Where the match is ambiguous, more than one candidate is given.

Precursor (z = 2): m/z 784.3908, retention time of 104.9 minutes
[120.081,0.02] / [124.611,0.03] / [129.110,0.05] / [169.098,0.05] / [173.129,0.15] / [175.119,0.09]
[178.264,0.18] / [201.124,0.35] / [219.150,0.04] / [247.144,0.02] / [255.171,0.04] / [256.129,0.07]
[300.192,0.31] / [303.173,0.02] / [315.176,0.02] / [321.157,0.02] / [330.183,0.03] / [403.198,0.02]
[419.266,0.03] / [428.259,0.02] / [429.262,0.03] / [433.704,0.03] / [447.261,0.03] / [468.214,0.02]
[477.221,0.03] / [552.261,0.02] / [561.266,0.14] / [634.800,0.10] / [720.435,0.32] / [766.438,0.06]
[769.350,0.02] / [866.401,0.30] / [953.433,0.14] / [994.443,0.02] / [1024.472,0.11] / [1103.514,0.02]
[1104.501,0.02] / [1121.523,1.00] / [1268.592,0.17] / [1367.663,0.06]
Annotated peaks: 175.119 -> y1 | 769.350 -> y7 | 866.401 -> y8 | 433.704 -> y8^2 | 953.433 -> y9 | 477.221 -> y9^2 | 1024.472 -> y10 | 1121.523 -> y11 | 561.266 -> y11^2 | 1268.592 -> y12 | 634.800 -> y12^2 | 1367.663 -> y13 | 201.124 -> b2 | 300.192 -> b3 | 447.261 -> b4 | 468.214 -> y9-H2O^2 | 1103.514 -> y11-H2O | 1104.501 -> y11-NH3 | 552.261 -> y11-H2O^2 | 173.129 -> a2 | 419.266 -> a4 | 169.098 -> internal PA | 219.150 -> internal VF-CO | 247.144 -> internal VF | 256.129 -> internal PAS | 403.198 -> internal FPAS | 120.081 -> F immonium
Leading candidate: TVVFPASPGSYASER, almost certain
Chemical formula: C70H106N18O23
Calculated mass: 1566.7678 Da
Mass error: -0.5 ppm
Measured neutral mass: 1566.767 Da
Stretches of unproven order: T1-V2, G9-E14

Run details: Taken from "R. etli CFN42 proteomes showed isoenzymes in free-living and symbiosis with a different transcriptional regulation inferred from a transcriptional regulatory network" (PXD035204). Species: Rhizobium etli CFN 42. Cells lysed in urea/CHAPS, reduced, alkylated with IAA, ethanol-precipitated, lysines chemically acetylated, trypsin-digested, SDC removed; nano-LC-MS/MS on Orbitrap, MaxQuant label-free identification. Conditions of this sample: strain: CFN42; material: free-living cells; setting: free-living culture; time: 6 h growth; medium: minimal medium with ammonium chloride and succinate. Digested with trypsin. Fragmentation by HCD; spectra measured on LTQ.